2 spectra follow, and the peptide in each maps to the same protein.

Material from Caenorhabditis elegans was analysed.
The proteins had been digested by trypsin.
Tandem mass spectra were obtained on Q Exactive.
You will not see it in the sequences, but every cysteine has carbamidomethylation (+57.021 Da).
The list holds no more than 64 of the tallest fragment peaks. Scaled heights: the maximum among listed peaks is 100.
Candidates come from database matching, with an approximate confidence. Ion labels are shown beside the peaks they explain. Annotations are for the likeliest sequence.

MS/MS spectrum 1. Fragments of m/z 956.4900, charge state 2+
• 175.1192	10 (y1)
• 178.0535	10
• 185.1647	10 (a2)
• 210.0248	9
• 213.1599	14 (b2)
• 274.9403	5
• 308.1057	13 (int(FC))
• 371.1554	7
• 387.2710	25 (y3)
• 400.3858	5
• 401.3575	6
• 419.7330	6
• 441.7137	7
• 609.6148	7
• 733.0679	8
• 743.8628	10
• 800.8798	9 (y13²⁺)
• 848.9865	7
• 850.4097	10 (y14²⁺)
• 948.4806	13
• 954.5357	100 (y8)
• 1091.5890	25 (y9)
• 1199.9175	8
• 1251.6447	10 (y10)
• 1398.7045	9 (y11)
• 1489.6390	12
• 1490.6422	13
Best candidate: IVVDSFCHPQNLDVIR (prob. 99%)

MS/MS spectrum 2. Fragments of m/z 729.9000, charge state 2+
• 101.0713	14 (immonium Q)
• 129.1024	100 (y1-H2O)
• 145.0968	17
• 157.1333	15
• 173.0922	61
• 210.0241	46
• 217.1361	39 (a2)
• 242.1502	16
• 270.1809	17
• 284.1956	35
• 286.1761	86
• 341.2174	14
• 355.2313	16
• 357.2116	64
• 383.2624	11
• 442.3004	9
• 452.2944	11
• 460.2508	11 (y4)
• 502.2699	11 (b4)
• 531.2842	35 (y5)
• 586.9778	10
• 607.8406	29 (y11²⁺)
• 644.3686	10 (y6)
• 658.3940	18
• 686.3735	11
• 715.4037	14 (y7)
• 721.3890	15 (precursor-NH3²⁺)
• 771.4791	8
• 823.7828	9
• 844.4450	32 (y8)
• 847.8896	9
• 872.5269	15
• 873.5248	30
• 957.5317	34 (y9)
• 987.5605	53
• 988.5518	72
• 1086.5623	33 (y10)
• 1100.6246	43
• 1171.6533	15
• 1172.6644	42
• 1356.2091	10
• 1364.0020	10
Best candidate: MLKELEAIAAQNK (prob. 99%)

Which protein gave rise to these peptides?
Glycine cleavage system P protein (gldc-1, Q21962).

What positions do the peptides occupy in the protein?
MLKELEAIAAQNK (83-95), IVVDSFCHPQNLDVIR (186-201).

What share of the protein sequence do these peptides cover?
The peptides cover 29 of the 979 residues, i.e. 3%.